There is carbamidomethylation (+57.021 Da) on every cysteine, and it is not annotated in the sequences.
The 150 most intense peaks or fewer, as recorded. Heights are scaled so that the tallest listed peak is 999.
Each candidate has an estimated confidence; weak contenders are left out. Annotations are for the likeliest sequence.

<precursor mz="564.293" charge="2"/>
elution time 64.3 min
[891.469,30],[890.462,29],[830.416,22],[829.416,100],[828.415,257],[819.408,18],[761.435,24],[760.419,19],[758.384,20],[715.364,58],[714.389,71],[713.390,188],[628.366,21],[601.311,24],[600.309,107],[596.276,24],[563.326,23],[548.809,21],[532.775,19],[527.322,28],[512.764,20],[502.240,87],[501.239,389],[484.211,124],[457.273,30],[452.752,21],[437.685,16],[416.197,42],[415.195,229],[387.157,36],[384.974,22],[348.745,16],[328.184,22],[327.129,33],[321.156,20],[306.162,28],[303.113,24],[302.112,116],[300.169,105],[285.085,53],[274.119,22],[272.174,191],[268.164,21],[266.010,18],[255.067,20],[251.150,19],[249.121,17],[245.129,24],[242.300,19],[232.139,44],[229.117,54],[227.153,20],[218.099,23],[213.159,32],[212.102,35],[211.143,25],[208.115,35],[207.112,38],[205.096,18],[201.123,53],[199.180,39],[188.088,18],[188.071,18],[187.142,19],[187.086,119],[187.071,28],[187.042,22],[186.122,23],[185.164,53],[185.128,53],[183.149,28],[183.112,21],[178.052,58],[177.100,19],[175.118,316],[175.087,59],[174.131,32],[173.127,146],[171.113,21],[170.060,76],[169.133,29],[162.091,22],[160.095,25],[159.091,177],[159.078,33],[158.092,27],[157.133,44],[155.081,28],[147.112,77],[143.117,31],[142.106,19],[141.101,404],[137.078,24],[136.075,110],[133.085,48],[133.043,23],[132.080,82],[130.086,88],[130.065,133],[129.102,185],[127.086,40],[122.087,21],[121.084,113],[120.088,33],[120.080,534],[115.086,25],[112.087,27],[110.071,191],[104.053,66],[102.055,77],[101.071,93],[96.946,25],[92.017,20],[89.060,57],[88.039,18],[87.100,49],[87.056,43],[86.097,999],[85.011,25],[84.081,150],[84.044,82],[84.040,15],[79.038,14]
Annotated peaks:
  175.118 y1+ +R
  501.239 y4+ +PND
  600.309 y5+ +V
  713.390 y6+ +L
  828.415 y7+ +D
  300.169 b2+ +LW
  415.195 b3+ +D
  158.092 y1-NH3+
  387.157 y3-NH3+
  484.211 y4-NH3+
  272.174 a2+
  327.129 int(PND)
  328.184 int(DLV)
  86.097 immonium L/I
  87.056 immonium N
  88.039 immonium D
  112.087 immonium R-NH3
  159.091 immonium W
  87.100 immonium L/I M+1
  160.095 immonium W M+1
  416.197 b3+ M+1
  502.240 y4+ M+1
  601.311 y5+ M+1
  714.389 y6+ M+1
  829.416 y7+ M+1
  830.416 y7+ M+2
Proposed sequence: LWDLVPNDR (99%)
PTMs: none | Molecular formula: C51H78N14O15 | Matched intensity: 42% | Bonds covered: 5 of 8 | Protein match: histidine kinase (NITMOv2_3631, A0A0K2GGD8) | Position in protein: 467-475 | Neutral mass: 1126.571 Da | Residues whose order the peaks leave open: L1-W2, P6-D8

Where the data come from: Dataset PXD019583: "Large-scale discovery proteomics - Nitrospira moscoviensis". The sample comes from Nitrospira moscoviensis. Recorded for this sample: run type: fraction series; strain: M-1; genome: NZ_CP011801.1; material: cells; medium: NOB mineral salts medium with nitrite; setting: membrane bioreactor, steady state; extract: soluble protein fraction, high pH reversed-phase fractionated; fraction: high pH fraction 6. The digesting enzyme was trypsin. Instrument | Q Exactive.